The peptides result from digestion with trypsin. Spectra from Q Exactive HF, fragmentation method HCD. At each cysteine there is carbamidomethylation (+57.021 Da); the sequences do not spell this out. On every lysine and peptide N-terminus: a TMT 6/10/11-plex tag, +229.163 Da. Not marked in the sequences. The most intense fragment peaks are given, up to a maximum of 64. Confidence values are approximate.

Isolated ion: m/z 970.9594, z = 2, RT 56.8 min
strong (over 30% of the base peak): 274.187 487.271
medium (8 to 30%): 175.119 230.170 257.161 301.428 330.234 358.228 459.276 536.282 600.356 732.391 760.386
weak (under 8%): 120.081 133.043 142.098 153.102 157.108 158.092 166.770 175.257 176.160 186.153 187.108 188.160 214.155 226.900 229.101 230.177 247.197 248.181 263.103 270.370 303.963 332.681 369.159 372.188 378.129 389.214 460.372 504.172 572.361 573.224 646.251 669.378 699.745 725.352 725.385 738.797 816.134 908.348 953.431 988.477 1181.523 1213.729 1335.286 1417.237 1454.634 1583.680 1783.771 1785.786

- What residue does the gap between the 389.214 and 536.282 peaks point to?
  Gap: 147.068 | Match: phenylalanine (F) | Residue mass: 147.068

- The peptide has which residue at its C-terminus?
  R, arginine.

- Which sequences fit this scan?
  1) QELCPMGTGSDFDVR (very high)

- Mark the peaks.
  120.081  imm. F
133.043  imm. C(cam)
157.108  y_1-18
158.092  y_1-17
175.119  y_1
229.101  int(PM)
230.170  cleaved tag
257.161  y_2-17
263.103  int(DF)
274.187  y_2
330.234  a_1
358.228  b_1
372.188  y_3-17
378.129  int(DFD)
389.214  y_3
459.276  a_2
487.271  b_2
536.282  y_4
572.361  a_3
600.356  b_3
732.391  a_4
760.386  b_4
953.431  y_9
988.477  b_6
1181.523  y_11
1454.634  y_13
1583.680  y_14